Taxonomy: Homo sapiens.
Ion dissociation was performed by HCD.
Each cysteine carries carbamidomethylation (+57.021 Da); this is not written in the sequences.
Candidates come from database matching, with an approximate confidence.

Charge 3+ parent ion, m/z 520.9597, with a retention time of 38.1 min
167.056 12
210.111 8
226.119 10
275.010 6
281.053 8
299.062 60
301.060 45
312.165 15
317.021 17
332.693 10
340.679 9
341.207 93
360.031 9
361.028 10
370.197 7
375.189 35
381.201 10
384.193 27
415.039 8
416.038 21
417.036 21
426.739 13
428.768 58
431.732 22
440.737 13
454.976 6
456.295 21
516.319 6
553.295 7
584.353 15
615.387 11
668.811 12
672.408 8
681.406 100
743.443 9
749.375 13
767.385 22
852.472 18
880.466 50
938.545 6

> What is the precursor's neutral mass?
By the relation M = (m/z − 1.00728) × 3, M is 1559.857 Da.

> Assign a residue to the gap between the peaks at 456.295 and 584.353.
Observed 128.058, residue mass 128.059, matched to glutamine (Q).

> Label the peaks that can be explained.
y4 456.295, y5 584.353, y6 681.406, y6(2+) 341.207, y9 938.545, b3 381.201, b5(2+) 312.165, b6(2+) 340.679, b7 767.385, b7(2+) 384.193, b8 880.466, b8(2+) 440.737, b10(2+) 553.295, y6-NH3(2+) 332.693, b7-H2O 749.375, b7-H2O(2+) 375.189, b8-H2O(2+) 431.732, a8 852.472, int(PQ) 226.119

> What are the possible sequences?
{"RSHLEGSLPQALPR": "99%"}

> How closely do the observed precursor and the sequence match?
A theoretical m/z of 520.9584 puts the error at +2.6 ppm.

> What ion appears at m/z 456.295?
m/z 456.295 is due to y4, that is, the last 4 residues (ALPR), charge 1+.